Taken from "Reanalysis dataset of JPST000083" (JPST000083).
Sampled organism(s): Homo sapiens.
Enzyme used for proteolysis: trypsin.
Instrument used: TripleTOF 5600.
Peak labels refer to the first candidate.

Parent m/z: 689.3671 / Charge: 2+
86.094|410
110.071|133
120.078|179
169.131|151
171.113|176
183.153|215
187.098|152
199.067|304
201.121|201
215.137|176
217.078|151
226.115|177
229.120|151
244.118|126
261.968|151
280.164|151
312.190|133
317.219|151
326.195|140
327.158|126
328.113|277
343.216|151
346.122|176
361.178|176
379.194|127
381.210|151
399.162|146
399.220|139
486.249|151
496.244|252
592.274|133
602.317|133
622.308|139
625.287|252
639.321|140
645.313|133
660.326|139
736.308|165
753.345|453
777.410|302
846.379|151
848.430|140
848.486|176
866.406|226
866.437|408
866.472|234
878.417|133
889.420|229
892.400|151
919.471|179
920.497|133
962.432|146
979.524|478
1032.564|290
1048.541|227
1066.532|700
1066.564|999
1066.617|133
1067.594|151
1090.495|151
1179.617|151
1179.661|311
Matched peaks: y4 at 496.24; y5 +E at 625.29; y6 +Q at 753.35; y7 +L at 866.44; y8 +L at 979.52; y9 +S at 1066.56; y10 +I at 1179.62; b3 +TPI at 312.19; b4 +S at 399.22; y6-NH3 at 736.31; y7-H2O at 848.43; y9-H2O at 1048.54; b4-H2O at 381.21; a2 at 171.11; imm(L/I) at 86.09
Rank 1: TPISLLQEYGTR
Confidence in the match: confident
PTMs: none
Monoisotopic mass: 1376.7300 Da
Precursor mass error: -7.5 ppm
Bond coverage: 7 of 11
Species: Homo sapiens
Measured neutral mass: 1376.720 Da
Residues whose order the peaks leave open: T1-P2, Y9-R12